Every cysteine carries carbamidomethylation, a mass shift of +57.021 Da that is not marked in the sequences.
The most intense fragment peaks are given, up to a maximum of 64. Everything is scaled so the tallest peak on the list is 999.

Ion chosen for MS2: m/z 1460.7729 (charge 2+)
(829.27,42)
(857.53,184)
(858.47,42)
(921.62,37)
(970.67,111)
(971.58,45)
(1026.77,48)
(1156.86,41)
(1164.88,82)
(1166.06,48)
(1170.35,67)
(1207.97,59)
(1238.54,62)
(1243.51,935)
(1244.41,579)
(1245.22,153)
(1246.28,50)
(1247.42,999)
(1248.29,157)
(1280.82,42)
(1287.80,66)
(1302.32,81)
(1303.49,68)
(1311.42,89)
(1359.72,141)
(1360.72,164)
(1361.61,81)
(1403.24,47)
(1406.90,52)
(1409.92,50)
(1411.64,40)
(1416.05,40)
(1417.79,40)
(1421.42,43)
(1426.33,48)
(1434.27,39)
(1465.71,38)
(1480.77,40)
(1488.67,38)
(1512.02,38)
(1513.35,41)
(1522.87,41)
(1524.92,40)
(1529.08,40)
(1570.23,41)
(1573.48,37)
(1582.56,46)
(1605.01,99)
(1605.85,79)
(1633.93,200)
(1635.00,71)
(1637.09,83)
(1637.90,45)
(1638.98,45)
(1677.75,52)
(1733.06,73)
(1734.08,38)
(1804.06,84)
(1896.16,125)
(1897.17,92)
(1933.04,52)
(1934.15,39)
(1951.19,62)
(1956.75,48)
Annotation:
1247.42 y26++
1633.93 y15
857.53 y7
1360.72 y28++
970.67 y8
1311.42 y27++
1804.06 y17
1302.32 y27-H2O++
1733.06 y16
1635.00 y15 iso1
1170.35 y24++
1287.80 b15
1951.19 b22
1933.04 b22-H2O
971.58 y8 iso1
858.47 y7 iso1
1156.86 y10
1734.08 y16 iso1
921.62 b11
Peptide: TVVQPGPGGGAPVAVGSGEFSVLPCQLVLK - 0.90
Modified residues: only the fixed ones; Formula: C131H214N34O39S; Calculated mass: 2919.5528 Da; Mass error: -7.4 ppm; Explained intensity: 38%; Backbone bonds with an ion: 11 of 29; Source protein: NADPH:adrenodoxin oxidoreductase, mitochondrial (CHLRE_13g562550v5, A0A2K3CZ17); Residues: 353-382; Species: Chlamydomonas reinhardtii

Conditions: Sample source (organism): Chlamydomonas reinhardtii. The sample: run type: fraction series; strain: UTEX 2337 (cell wall-less); material: whole cells; extract: nuclear extract (CelLytic PN kit); method: size exclusion fractionation (BioSep-SEC-s4000), Orbitrap Fusion; fraction: 34. Proteins were digested with trypsin. The fragment scans are low resolution (about ±0.5 m/z).